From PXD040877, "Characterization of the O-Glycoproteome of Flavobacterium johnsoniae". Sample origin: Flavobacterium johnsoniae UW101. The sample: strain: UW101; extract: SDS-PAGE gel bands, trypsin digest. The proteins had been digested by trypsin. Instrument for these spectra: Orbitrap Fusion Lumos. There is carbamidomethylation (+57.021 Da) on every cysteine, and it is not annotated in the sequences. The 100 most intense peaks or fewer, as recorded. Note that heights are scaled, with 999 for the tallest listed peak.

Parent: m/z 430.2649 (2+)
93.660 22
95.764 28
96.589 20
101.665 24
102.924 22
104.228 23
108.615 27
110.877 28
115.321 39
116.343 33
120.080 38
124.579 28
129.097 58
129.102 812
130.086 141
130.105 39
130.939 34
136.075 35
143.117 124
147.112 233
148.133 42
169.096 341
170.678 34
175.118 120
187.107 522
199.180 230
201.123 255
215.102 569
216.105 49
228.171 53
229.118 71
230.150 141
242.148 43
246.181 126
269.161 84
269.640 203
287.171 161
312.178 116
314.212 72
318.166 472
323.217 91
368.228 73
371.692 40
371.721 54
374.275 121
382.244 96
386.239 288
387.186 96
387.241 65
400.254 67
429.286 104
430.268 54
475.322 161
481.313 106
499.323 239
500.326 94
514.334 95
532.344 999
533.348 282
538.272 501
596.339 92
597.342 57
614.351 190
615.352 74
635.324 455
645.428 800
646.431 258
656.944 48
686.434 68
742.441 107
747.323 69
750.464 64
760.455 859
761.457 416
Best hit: VDIGTKVK
Chance of being right: 99%
Mods: none
Calculated mass: 858.5175 Da
Measured neutral mass: 858.515 Da
Stretches of unproven order: none
What each peak is:
147.112,y1
246.181,y2
374.275,y3
475.322,y4
532.344,y5
645.428,y6
323.217,y6^2+
760.455,y7
215.102,b2
614.351,b6
129.102,y1-H2O
130.086,y1-NH3
228.171,y2-H2O
514.334,y5-H2O
314.212,y6-H2O^2+
742.441,y7-H2O
596.339,b6-H2O
187.107,a2
201.123,internal-DI-CO
229.118,internal-DI
230.150,internal-TK
269.161,internal-GTK-H2O
287.171,internal-GTK
386.239,internal-GTKV
387.186,internal-DIGT
400.254,internal-IGTK
130.105,y1-H2O M+1
216.105,b2 M+1
387.241,internal-GTKV M+1
533.348,y5 M+1
597.342,b6-H2O M+1
615.352,b6 M+1
646.431,y6 M+1
761.457,y7 M+1